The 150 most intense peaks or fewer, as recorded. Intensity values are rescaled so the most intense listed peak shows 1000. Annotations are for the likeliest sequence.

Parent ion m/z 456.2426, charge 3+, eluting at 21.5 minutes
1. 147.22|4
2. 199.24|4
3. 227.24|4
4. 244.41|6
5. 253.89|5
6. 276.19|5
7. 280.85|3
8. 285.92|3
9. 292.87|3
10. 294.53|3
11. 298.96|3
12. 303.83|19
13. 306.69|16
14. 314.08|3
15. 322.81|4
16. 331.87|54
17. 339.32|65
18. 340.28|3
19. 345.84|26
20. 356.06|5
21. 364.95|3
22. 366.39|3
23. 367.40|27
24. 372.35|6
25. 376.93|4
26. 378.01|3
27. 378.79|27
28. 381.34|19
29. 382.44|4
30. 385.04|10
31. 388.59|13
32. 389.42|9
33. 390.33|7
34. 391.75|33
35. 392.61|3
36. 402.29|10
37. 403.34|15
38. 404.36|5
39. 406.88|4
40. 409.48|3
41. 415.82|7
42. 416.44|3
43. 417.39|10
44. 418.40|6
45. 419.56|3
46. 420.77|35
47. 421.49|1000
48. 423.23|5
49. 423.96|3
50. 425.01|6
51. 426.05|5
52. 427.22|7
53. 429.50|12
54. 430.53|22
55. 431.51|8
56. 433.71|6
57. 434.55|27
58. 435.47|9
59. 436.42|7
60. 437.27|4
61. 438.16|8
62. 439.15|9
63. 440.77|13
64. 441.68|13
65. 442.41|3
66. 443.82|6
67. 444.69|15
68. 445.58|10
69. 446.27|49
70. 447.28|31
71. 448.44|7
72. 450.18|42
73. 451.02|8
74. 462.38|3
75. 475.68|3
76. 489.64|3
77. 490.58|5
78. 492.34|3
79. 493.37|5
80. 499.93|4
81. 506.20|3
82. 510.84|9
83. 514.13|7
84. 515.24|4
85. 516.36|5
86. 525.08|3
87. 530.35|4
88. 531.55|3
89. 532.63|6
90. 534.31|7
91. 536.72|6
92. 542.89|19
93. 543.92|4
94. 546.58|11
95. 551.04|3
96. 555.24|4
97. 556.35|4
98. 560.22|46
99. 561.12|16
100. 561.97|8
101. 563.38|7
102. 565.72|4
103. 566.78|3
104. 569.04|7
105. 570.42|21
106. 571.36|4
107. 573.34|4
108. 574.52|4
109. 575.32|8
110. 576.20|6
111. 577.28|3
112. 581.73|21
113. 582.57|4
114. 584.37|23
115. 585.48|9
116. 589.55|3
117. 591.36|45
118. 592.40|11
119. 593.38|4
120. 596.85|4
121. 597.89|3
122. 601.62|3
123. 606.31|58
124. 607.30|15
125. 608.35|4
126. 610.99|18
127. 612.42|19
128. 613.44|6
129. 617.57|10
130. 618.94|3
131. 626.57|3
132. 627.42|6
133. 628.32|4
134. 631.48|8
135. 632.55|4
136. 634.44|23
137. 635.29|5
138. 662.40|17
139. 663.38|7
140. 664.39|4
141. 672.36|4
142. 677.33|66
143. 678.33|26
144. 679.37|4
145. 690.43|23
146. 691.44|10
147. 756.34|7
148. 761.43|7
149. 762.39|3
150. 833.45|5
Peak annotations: y(4) = 446.27; y(5) = 606.31; y(6) = 677.33; y(6)^2+ = 339.32; y(12)^2+ = 634.44; b(6) = 591.36; b(7) = 690.43; b(7)^2+ = 345.84; b(6) M+1 = 592.40; y(5) M+1 = 607.30; y(6) M+1 = 678.33; b(7) M+1 = 691.44
Ranking:
- VPHSIGVAC[Carbamidomethyl]GIEK - 99%
Modified residues: carbamidomethylation on C9 | Elemental formula: C59H99N17O18S | Matched intensity: 16% | Backbone bonds with an ion: 5 of 12 | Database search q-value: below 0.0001 | Stretches of unproven order: P2-G6, G10-K13

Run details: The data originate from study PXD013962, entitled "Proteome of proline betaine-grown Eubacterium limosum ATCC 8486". Species sampled: Eubacterium limosum. Sample conditions: strain: ATCC 8486; material: cells; medium: defined medium with 50 mM proline betaine; treatment: growth substrate proline betaine. Proteins were subjected to digestion with trypsin. Source instrument: Orbitrap Fusion. The fragment scans are low resolution (about ±0.5 m/z).